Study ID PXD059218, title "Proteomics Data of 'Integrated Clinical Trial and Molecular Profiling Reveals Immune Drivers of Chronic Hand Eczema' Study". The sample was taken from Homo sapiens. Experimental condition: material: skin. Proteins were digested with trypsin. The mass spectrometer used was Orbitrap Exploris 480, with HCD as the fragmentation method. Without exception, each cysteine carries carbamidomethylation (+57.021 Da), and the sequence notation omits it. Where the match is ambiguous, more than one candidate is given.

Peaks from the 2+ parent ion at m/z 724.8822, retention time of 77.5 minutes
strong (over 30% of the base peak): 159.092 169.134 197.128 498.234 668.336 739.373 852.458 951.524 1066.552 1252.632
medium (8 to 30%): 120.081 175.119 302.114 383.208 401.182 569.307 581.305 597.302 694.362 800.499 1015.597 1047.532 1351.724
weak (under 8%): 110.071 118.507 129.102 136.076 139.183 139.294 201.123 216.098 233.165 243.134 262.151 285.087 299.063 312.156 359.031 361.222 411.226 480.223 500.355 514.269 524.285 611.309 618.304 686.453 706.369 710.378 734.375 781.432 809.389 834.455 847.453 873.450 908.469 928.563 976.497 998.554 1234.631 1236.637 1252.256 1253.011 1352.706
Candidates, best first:
* PVWDVLASGYVSR	confident, 99%
Chemical formula: C67H101N17O19
Error: +2.7 ppm
Intensity explained: 80%
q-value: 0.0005
Protein: Epiplakin (EPPK1, P58107)
Taxon: Homo sapiens
Observed mass: 1447.750 Da
Peptide ends: one end was not made by the enzyme
Residues whose order the peaks leave open: P1-V2
Peak labels: 136.076 Imm-Y, 159.092 Imm-W, 169.134 a2, 175.119 y1, 197.128 b2, 216.098 int ASG, 262.151 y2, 302.114 int WD, 361.222 y3, 383.208 b3, 401.182 int VWD, 480.223 b4-18, 498.234 b4, 514.269 int WDVL, 524.285 y4, 569.307 a5, 581.305 y5, 597.302 b5, 618.304 y11-17(2+), 668.336 y6, 739.373 y7, 781.432 b7, 852.458 y8, 951.524 y9, 1066.552 y10, 1234.631 y11-18, 1252.632 y11